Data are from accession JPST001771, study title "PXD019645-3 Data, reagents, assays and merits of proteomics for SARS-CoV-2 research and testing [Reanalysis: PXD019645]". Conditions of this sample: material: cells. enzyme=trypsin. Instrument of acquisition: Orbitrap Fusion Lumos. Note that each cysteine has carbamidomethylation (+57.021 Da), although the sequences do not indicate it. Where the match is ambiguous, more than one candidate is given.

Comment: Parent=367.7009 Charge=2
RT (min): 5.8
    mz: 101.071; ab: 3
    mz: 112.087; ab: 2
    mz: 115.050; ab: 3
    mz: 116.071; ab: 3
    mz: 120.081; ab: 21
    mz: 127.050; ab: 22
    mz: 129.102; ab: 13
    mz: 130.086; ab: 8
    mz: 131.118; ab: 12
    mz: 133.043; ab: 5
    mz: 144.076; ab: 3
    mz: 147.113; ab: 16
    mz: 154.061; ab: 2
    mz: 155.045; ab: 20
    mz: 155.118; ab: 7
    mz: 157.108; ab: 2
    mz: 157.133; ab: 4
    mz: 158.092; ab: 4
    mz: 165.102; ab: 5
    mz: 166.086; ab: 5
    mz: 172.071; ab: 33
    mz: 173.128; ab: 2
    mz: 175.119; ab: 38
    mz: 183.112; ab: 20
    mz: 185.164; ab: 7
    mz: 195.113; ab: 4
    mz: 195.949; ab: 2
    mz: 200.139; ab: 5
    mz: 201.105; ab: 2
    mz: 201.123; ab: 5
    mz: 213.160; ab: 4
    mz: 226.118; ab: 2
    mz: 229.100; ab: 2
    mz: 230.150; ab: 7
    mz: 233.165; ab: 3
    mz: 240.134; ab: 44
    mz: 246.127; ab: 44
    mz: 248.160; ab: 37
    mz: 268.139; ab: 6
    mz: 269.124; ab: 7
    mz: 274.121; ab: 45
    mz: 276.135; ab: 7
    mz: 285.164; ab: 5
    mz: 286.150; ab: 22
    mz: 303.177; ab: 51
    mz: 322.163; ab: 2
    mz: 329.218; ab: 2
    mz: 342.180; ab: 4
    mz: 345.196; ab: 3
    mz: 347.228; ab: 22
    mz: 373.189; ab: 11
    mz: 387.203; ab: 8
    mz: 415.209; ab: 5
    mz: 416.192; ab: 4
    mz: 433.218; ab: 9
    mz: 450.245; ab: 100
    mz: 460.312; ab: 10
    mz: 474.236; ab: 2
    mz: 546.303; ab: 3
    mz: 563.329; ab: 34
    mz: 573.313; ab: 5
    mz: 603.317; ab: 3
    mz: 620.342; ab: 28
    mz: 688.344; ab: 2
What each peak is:
y1 +R	175.12
y2 +Q	303.18
y3 +F	450.25
y4 +L	563.33
b2 +GG	115.05
b3 +G	172.07
y1-H2O	157.11
y1-NH3	158.09
y2-H2O	285.16
y2-NH3	286.15
y3-NH3	433.22
y4-NH3	546.30
b3-H2O	154.06
a3	144.08
internal FQ	276.14
Q immonium	101.07
R-NH3 immonium	112.09
F immonium	120.08
Peptide matches:
#1 GGGLFQR [confident, 99%]
Molecular formula: C32H51N11O9; Monoisotopic mass: 733.3871 Da; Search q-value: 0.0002